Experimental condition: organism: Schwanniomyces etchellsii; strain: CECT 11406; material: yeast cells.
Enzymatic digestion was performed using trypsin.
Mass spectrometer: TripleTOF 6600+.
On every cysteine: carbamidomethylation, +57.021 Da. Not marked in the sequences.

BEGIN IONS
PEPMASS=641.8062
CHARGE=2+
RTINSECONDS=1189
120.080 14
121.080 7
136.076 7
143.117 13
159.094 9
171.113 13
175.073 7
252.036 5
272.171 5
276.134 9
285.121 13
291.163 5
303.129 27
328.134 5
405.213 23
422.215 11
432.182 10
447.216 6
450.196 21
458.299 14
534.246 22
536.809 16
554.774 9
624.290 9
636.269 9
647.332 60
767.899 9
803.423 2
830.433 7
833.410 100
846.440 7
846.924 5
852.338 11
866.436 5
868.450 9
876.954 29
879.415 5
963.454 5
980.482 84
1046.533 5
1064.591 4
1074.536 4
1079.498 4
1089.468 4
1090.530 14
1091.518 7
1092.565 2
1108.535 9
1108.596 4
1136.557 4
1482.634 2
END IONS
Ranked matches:
- SSQFWLENSGK - confident
Chemical formula: C57H83N15O19
Calculated mass: 1281.5990 Da
Precursor error: -0.9 ppm
Share of listed intensity explained: 67%
Bonds covered: 8 of 10
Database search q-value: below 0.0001
Order not shown by the fragments: G10-K11
Peaks accounted for: 120.080 imm. F, 159.094 imm. W, 175.073 b2, 276.134 int(QF), 285.121 b3-H2O, 291.163 y3, 303.129 b3, 405.213 y4, 432.182 b4-H2O, 450.196 b4, 534.246 y5, 554.774 y9(2+), 636.269 b5, 647.332 y6, 833.410 y7, 963.454 y8-NH3, 980.482 y8, 1079.498 b9, 1090.530 y9-H2O, 1091.518 y9-NH3, 1108.535 y9